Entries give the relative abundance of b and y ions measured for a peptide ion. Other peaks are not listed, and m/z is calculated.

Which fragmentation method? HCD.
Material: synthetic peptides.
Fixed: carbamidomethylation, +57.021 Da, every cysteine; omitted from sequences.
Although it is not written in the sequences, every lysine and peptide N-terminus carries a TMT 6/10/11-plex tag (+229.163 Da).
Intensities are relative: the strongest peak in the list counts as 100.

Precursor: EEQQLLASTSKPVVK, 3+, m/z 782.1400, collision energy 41
359.2128  34 "b1"
376.2757  52 "y1"
475.3441  38 "y2"
488.2554  38 "b2"
514.8652  8 "y5²⁺"
558.3813  8 "y6²⁺"
574.4125  9 "y3"
608.9051  5 "y7²⁺"
616.3140  38 "b3"
652.4211  7 "y8²⁺"
671.4653  100 "y4"
687.9397  8 "y9²⁺"
744.3726  75 "b4"
801.0237  4 "y11²⁺"
837.4774  14 "b11²⁺"
857.4566  55 "b5"
865.0530  2 "y12²⁺"
886.0037  1 "b12²⁺"
935.5380  5 "b13²⁺"
970.5406  33 "b6"
985.0721  2 "b14²⁺"
1028.7233  4 "y5"
1041.5778  21 "b7"
1115.7552  4 "y6"
1128.6099  9 "b8"
1216.8030  4 "y7"
1229.6575  3 "b9"
1303.8350  4 "y8"
1316.6896  5 "b10"
1374.8721  5 "y9"
1487.9562  3 "y10"

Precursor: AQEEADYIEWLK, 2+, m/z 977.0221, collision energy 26
301.2073  33 "b1"
376.2757  83 "y1"
429.2659  21 "b2"
489.3598  41 "y2"
558.3085  34 "b3"
675.4391  61 "y3"
687.3511  38 "b4"
758.3882  18 "b5"
804.4817  35 "y4"
873.4152  100 "b6"
917.5658  18 "y5"
1036.4785  28 "b7"
1080.6292  77 "y6"
1149.5625  30 "b8"
1195.6560  17 "y7"
1266.6931  19 "y8"
1278.6051  60 "b9"
1395.7357  16 "y9"
1464.6844  23 "b10"
1577.7686  25 "b11"
1652.8369  12 "y11"

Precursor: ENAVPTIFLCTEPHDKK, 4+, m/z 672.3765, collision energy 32
329.2113  1 "y4³⁺"
359.2128  5 "b1"
361.5623  4 "y5³⁺"
367.2704  21 "y2²⁺"
376.2757  27 "y1"
424.7839  6 "y3²⁺"
473.2557  19 "b2"
491.6026  4 "y8³⁺"
493.3134  9 "y4²⁺"
529.2972  3 "y9³⁺"
541.8398  78 "y5²⁺"
544.2928  74 "b3"
578.3201  2 "y10³⁺"
606.3611  8 "y6²⁺"
643.3613  100 "b4"
656.8849  22 "y7²⁺"
733.5336  13 "y2"
736.9002  39 "y8²⁺"
793.4423  29 "y9²⁺"
841.4617  28 "b6"
848.5605  6 "y3"
866.9764  23 "y10²⁺"
923.5185  4 "y11²⁺"
954.5458  16 "b7"
974.0424  3 "y12²⁺"
985.6195  4 "y4"
1022.5687  7 "y13²⁺"
1082.6722  16 "y5"
1101.6141  7 "b8"
1214.6982  2 "b9"
1312.7626  3 "y7"
1472.7932  2 "y8"

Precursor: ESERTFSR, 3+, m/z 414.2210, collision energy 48
175.1190  100 "y1"
262.1510  30 "y2"
333.6877  8 "y5²⁺"
359.2128  56 "b1"
366.1979  15 "b4²⁺"
409.2194  38 "y3"
441.7250  7 "y7²⁺"
446.2448  43 "b2"
510.2671  32 "y4"
575.2874  18 "b3"

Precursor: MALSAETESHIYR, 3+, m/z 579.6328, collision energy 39
175.1190  47 "y1"
294.6663  29 "y4²⁺"
338.1823  70 "y2"
361.2107  22 "b1"
432.2478  75 "b2"
451.2664  55 "y3"
453.2274  11 "y7²⁺"
545.3318  77 "b3"
588.3253  47 "y4"
632.3639  100 "b4"
675.3573  77 "y5"
703.4010  66 "b5"
804.3999  42 "y6"
832.4436  38 "b6"
905.4476  51 "y7"
933.4913  7 "b7"
1034.4901  15 "y8"
1192.5593  8 "y10"